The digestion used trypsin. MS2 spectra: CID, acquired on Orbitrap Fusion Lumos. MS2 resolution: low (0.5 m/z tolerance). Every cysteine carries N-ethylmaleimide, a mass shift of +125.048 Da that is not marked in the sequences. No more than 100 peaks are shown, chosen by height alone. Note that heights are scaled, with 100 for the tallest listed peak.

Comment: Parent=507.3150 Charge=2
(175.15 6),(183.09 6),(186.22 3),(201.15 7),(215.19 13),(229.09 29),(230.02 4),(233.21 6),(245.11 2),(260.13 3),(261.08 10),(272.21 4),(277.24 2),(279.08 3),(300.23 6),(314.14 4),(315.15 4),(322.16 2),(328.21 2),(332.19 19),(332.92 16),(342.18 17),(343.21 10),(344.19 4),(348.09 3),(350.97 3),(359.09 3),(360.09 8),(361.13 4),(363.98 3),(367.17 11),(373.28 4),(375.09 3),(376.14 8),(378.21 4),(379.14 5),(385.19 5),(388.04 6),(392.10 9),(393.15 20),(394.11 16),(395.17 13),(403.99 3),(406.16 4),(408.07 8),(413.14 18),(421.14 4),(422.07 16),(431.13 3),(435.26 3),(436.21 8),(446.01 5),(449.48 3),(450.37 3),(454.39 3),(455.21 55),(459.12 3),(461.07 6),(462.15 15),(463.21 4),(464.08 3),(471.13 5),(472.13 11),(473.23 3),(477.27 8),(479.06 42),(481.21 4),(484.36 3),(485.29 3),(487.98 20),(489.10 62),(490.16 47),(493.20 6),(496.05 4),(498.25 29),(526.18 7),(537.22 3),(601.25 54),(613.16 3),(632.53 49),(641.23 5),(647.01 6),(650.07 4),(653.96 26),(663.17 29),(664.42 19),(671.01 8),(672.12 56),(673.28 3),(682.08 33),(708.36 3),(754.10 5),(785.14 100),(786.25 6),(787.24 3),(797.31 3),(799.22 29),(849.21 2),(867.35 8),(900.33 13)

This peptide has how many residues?
Length: 9 residues.

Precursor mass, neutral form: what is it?
A neutral mass of 1012.615 Da follows from (m/z − 1.00728) × 2.

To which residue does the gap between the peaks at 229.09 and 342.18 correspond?
The step is 113.09; leucine or isoleucine (L/I) has residue mass 113.08 and matches it.

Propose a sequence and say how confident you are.
LDLALDLIK (0.99)

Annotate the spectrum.
b2 229.09; y2 260.13; a3 314.14; b3 342.18; y3 373.28; y7++ 393.15; b4 413.14; y4 487.98; precursor-H2O++ 498.25; b5 526.18; y5 601.25; b6 641.23; y6 672.12; y6 iso1 673.28; y7 785.14; y7 iso1 786.25; b8 867.35; y8 900.33

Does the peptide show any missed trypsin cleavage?
None present.